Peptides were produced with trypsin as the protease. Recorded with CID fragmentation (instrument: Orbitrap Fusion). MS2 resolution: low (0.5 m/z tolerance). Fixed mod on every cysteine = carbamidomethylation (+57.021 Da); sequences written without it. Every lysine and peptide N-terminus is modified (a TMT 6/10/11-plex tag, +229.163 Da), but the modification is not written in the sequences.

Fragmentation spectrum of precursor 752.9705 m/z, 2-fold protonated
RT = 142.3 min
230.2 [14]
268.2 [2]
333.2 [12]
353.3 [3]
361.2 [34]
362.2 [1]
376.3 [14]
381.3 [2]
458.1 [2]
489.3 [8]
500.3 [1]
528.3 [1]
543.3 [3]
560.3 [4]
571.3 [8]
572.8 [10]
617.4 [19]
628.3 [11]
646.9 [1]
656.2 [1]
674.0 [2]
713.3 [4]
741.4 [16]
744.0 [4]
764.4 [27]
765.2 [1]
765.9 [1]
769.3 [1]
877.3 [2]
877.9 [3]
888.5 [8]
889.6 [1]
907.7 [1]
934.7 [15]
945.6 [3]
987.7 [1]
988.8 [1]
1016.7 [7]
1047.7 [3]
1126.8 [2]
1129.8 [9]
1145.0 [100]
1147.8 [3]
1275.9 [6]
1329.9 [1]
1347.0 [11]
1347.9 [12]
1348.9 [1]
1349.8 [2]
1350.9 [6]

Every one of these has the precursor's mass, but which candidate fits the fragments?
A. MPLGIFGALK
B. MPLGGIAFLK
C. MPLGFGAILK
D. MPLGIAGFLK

Selected: A, MPLGIFGALK. Match counts for b and y ions: 19 for A, 13 for B, 13 for C and 15 for D.

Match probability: 0.99
Peaks accounted for: 333.2 a1; 361.2 b1; 362.2 b1 M+1; 376.3 y1; 489.3 y2; 560.3 y3; 571.3 b3; 572.8 y9^2+; 617.4 y4; 628.3 b4; 741.4 b5; 744.0 prec-18^2+; 764.4 y5; 765.2 y5 M+1; 888.5 b6; 889.6 b6 M+1; 934.7 y7; 945.6 b7; 1016.7 b8; 1047.7 y8; 1129.8 b9